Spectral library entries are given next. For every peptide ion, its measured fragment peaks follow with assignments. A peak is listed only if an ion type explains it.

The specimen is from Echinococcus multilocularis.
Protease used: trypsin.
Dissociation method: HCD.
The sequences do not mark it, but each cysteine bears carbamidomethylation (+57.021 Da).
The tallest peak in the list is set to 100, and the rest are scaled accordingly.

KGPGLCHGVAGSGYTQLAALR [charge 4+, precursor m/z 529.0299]
158.093 / 8 <y1-NH3>
175.119 / 51 <y1>
212.104 / 11 <int(GPG)>
256.165 / 8 <int(LAA)>
271.177 / 15 <y2-NH3>
288.203 / 12 <y2>
359.240 / 36 <y3>
404.202 / 17 <b8²⁺>
430.277 / 100 <y4>
489.252 / 9 <b10²⁺>
543.362 / 77 <y5>
580.788 / 14 <b13-H2O²⁺>
589.793 / 18 <b13²⁺>
654.394 / 15 <y6-NH3>
671.429 / 24 <y6>
750.372 / 10 <b7>
772.473 / 9 <y7>
906.453 / 7 <b9>
ID confidence: confident, 99%

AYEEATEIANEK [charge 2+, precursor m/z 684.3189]
102.055 / 7 <immonium E>
129.102 / 14 <y1-H2O>
130.086 / 5 <y1-NH3>
136.076 / 90 <immonium Y>
147.113 / 13 <y1>
173.092 / 4 <int(AT)>
201.087 / 3 <int(EA)>
207.113 / 100 <a2>
235.108 / 40 <b2>
241.082 / 8 <int(EE-H2O)>
243.134 / 3 <int(EI)>
258.144 / 7 <y2-H2O>
259.092 / 12 <int(EE)>
265.118 / 6 <int(YE-CO)>
276.155 / 6 <y2>
284.124 / 7 <int(EAT-H2O)>
293.114 / 11 <int(YE)>
302.135 / 5 <int(EAT)>
312.119 / 5 <int(EEA-H2O)>
330.132 / 7 <int(EEA)>
364.149 / 7 <b3>
373.172 / 8 <y3-NH3>
390.200 / 17 <y3>
422.154 / 4 <int(YEE)>
444.208 / 4 <y4-NH3>
461.235 / 29 <y4>
574.320 / 18 <y5>
703.362 / 11 <y6>
804.411 / 21 <y7>
875.447 / 20 <y8>
986.477 / 5 <y9-H2O>
1004.487 / 15 <y9>
1115.518 / 4 <y10-H2O>
1133.537 / 13 <y10>
ID confidence: confident, 99%

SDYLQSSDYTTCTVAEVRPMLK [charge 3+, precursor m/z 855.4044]
203.067 / 23 <b2>
290.099 / 16 <int(SSD)>
366.129 / 100 <b3>
479.212 / 12 <b4>
488.290 / 18 <y4>
644.394 / 30 <y5>
743.461 / 32 <y6>
753.391 / 12 <y13²⁺>
834.926 / 12 <y14²⁺>
872.501 / 28 <y7>
926.505 / 16 <y8-NH3>
935.948 / 13 <y16²⁺>
943.538 / 65 <y8>
979.480 / 19 <y17²⁺>
1034.984 / 26 <y18-NH3²⁺>
1042.615 / 25 <y9>
1143.663 / 32 <y10>
1404.736 / 28 <y12>
1505.780 / 22 <y13>
ID confidence: confident, 99%

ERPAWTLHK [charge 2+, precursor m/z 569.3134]
84.045 / 25 <immonium E-H2O>
84.081 / 58 <immonium K-NH3>
86.097 / 61 <immonium L/I>
102.055 / 13 <a1>
110.072 / 100 <immonium H>
112.087 / 6 <immonium R-NH3>
129.102 / 79 <y1-H2O>
130.086 / 21 <y1-NH3>
147.113 / 35 <y1>
159.091 / 21 <immonium W>
266.161 / 11 <y2-H2O>
269.125 / 14 <b2-NH3>
284.172 / 18 <y2>
286.150 / 9 <b2>
741.366 / 11 <b6>
826.457 / 19 <a7>
854.450 / 27 <b7>
ID confidence: confident, 98%